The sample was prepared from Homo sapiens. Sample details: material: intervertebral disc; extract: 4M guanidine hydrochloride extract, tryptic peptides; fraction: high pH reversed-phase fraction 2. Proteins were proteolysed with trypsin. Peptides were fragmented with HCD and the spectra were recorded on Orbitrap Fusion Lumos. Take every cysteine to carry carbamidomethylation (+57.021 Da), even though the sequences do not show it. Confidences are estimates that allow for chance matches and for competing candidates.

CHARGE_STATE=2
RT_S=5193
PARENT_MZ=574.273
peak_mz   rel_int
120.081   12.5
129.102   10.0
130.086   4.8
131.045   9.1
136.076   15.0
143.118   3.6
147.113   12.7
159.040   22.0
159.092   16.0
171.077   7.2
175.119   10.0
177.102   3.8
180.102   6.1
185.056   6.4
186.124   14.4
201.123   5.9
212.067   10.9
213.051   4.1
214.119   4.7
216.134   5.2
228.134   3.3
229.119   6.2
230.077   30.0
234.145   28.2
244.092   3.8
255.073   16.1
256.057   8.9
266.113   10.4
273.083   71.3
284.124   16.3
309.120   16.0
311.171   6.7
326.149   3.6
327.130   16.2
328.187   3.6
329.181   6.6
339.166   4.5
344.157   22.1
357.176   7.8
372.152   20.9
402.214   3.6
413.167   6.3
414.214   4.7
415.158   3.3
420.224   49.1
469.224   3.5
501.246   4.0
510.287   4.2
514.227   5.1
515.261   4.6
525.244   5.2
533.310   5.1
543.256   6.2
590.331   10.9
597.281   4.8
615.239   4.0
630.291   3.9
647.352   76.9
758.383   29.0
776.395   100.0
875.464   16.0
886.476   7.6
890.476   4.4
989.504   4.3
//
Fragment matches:
147.113  y1 +K
234.145  y2 +S
420.224  y3 +W
533.310  y4 +I
590.331  y5 +G
647.352  y6 +G
776.395  y7 +E
875.464  y8 +V
989.504  y9 +N
159.040  b1 +[Carbamyl]-D
273.083  b2 +N
372.152  b3 +V
615.239  b6 +EGG
129.102  y1-H2O
130.086  y1-NH3
216.134  y2-H2O
402.214  y3-H2O
758.383  y7-H2O
255.073  b2-H2O
256.057  b2-NH3
131.045  a1
344.157  a3
186.124  internal-NV-CO
201.123  internal-VE-CO
214.119  internal-NV
228.134  internal-GGI
229.119  internal-VE
244.092  internal-EGG
357.176  internal-EGGI
414.214  internal-GGIW
159.092  immonium W
Shortlist:
1. [Carbamyl]-DNVEGGIWSK	90%
Modifications: carbamylation on the N-terminus | Elemental formula: C49H74N14O18 | Monoisotopic mass: 1146.5306 Da | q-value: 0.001 | Observed mass: 1146.531 Da